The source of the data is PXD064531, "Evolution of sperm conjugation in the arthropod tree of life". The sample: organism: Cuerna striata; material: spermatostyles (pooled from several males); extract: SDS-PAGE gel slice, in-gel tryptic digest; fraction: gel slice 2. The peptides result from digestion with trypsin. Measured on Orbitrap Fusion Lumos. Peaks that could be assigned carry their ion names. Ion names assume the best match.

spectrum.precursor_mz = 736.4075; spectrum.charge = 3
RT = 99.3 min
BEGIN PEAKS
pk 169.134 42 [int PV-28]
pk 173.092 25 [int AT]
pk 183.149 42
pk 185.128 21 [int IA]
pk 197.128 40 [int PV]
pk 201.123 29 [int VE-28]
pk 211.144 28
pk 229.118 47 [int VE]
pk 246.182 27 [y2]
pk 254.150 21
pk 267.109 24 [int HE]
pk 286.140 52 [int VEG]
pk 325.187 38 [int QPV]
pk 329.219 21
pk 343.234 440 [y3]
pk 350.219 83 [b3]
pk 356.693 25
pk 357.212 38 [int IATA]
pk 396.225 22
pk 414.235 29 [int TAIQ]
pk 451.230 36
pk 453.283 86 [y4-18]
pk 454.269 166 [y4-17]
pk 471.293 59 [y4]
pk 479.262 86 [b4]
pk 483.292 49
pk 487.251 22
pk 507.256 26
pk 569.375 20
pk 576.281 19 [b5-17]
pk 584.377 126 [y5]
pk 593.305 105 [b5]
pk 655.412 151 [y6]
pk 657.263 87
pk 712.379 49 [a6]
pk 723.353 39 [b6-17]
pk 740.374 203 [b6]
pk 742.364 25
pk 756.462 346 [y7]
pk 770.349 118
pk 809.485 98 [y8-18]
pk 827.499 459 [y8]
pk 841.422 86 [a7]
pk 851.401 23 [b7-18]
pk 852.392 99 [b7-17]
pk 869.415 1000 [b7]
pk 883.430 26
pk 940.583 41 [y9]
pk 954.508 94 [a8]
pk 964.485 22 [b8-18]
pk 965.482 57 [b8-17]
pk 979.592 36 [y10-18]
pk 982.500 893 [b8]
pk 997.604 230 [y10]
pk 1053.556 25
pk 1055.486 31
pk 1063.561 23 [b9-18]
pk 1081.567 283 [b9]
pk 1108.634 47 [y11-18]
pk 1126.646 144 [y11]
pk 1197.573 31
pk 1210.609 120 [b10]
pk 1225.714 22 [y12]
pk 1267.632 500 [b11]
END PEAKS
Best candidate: VLHENFEIVEGIATAIQPVK - 99%
Modified residues: none
Elemental formula: C101H163N25O30
Monoisotopic mass: 2206.1998 Da
Intensity explained: 91%
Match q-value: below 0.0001
Neutral mass: 2206.201 Da
Residues whose order the peaks leave open: V1-H3, V19-K20